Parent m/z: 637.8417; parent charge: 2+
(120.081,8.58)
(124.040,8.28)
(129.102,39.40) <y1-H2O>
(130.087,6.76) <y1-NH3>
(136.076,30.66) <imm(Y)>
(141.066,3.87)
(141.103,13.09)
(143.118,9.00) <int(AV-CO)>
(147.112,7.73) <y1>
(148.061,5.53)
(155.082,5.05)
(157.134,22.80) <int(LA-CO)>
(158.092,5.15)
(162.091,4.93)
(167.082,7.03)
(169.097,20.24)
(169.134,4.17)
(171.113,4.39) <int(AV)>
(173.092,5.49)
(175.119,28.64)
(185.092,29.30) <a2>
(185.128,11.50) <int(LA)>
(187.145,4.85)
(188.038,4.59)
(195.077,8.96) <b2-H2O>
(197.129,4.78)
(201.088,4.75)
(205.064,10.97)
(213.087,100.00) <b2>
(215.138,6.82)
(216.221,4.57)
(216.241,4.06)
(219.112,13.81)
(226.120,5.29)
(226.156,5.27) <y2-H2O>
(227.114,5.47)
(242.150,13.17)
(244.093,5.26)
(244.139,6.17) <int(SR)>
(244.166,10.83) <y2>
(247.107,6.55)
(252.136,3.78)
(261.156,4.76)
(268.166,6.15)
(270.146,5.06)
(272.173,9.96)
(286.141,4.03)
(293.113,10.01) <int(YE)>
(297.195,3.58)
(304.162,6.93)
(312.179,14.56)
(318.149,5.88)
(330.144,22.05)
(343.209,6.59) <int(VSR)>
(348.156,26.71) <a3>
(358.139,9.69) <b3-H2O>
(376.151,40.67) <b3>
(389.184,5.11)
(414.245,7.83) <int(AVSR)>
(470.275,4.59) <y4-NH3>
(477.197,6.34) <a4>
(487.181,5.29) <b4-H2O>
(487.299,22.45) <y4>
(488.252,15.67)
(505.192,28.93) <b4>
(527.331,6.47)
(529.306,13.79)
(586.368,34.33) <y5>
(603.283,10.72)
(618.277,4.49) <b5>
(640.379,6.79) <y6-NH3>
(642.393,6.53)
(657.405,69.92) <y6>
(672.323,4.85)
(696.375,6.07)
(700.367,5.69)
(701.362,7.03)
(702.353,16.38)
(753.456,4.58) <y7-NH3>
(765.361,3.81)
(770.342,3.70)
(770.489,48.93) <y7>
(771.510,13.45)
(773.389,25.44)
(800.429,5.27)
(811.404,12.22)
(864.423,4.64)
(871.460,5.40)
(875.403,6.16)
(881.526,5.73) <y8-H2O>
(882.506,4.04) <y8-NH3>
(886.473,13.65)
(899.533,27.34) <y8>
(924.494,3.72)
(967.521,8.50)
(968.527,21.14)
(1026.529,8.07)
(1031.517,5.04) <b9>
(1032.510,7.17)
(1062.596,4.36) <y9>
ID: (+26.02)-EGYELAVSRPK, 85%
Monoisotopic mass: 1273.6667 Da
Mass error: +1.7 ppm
Share of listed intensity explained: 56%
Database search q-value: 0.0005
Taxon: Proteus mirabilis
Precursor neutral mass: 1273.669 Da

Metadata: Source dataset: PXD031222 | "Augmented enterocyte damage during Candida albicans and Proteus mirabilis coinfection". Species listed for the study: Candida albicans and Proteus mirabilis HI4320. Recorded for this sample: strain: HI4320; medium: KBM cell culture medium; treatment: none (unconditioned medium); time: 5 h. Digest: trypsin. Measurements were performed with Q Exactive HF as the instrument.